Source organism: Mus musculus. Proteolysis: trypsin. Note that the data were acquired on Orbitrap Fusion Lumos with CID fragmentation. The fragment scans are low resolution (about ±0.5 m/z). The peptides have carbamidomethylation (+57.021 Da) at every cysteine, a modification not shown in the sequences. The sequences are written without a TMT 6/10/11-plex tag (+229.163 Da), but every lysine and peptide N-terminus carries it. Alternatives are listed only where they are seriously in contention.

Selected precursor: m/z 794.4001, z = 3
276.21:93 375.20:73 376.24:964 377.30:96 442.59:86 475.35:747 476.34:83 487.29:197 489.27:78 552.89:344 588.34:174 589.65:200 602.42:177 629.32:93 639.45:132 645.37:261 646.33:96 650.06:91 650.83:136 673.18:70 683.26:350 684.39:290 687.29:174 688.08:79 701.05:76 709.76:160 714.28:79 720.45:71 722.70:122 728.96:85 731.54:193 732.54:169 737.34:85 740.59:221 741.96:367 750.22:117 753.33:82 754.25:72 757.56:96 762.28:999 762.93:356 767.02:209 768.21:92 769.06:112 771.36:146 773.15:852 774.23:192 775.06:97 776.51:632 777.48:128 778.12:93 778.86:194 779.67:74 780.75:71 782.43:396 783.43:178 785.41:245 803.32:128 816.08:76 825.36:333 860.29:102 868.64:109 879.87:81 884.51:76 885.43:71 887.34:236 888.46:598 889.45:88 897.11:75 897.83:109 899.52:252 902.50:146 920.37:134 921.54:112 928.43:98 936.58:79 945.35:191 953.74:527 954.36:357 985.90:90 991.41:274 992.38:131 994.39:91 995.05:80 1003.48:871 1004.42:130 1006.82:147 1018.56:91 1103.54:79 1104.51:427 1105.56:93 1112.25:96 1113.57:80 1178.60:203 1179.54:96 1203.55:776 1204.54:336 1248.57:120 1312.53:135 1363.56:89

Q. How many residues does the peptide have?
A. 18 residues in total.

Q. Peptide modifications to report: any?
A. No.

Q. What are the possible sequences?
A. DEDETTALVCDNGSGLVK, confident

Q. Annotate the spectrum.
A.
mz,ion
376.24,y1
377.30,y1 isotope
475.35,y2
476.34,y2 isotope
552.89,b8++
588.34,y3
602.42,b9++
639.45,y10++
645.37,y4
646.33,y4 isotope
731.54,y12++
825.36,b13++
897.11,y15++
897.83,b15++
920.37,b6
954.36,y16++ or b16++
991.41,b7
992.38,b7 isotope
994.39,b17-H2O++
1003.48,b17++
1018.56,y8
1104.51,b8
1105.56,b8 isotope
1178.60,y9
1179.54,y9 isotope
1203.55,b9
1204.54,b9 isotope
1363.56,b10

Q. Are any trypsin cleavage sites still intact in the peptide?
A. No missed sites.

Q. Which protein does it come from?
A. Actin, alpha skeletal muscle (Acta1, P68134), residues 3 to 20.

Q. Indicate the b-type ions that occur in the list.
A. b6, b7, b8, b9, b10, b13, b15 and b17.

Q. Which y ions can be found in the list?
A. y1, y2, y3, y4, y8, y9, y10, y12 and y15.